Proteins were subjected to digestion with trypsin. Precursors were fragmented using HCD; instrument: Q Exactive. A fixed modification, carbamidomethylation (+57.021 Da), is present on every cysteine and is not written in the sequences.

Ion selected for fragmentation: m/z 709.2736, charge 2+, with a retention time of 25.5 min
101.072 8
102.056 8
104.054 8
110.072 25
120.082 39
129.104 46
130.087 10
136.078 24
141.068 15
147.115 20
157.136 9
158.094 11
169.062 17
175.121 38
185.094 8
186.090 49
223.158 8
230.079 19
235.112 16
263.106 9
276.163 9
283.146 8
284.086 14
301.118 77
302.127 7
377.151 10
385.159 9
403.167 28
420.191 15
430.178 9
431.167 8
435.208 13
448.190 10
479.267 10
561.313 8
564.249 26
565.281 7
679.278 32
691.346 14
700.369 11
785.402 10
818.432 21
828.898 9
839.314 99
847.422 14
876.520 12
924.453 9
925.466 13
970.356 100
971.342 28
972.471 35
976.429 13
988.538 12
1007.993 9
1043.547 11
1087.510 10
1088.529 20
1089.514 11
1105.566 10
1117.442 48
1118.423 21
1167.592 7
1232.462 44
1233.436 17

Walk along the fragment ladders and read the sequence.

The precursor at m/z 709.2736 with charge 2+ has a neutral mass of 1416.533 Da.

In the y series, reading runs from the C-terminus and begins at water plus a proton (19.018):
y1 175.121: +156.103 = R
y3 435.208: +260.087 = possibly E + M (order not shown)
y4 564.249: +129.041 = E
y5 679.278: +115.029 = D
y6 839.314: +160.036 = C(+57.02)
y7 970.356: +131.042 = M
y9 1232.462: +262.106 = possibly D + F (order not shown)
From: last y ion; to: whole peptide (MH+); difference: 185.08 = possibly A + N, or G + Q (order not shown)

In the b series, reading runs from the N-terminus and begins at a proton (1.007):
b2 186.090: +185.083 = possibly A + N, or G + Q (order not shown)
b3 301.118: +115.028 = D
b4 448.190: +147.072 = F

Result: <185.083>DFMCDE<260.087>R, incomplete where a mass is shown.

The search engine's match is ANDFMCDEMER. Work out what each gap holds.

185.083 = AN (calculated 185.080)
260.087 = ME (calculated 260.083)
Peptide mass: 1416.511 Da (calculated).

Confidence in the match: 0.99
Peak identities: 970.356 [y7]; 839.314 [y6]; 301.118 [b3]; 186.090 [b2]; 1232.462 [y9]; 120.082 [imm F]; 175.121 [y1]; 679.278 [y5]; 564.249 [y4]; 230.079 [int. ND]; 169.062 [b2-NH3]; 235.112 [int. DF-CO]; 420.191 [a4]; 435.208 [y3]; 158.094 [a2]; 448.190 [b4]; 377.151 [int. NDF]; 430.178 [b4-H2O]; 263.106 [int. DF]; 102.056 [imm E]; 104.054 [imm M]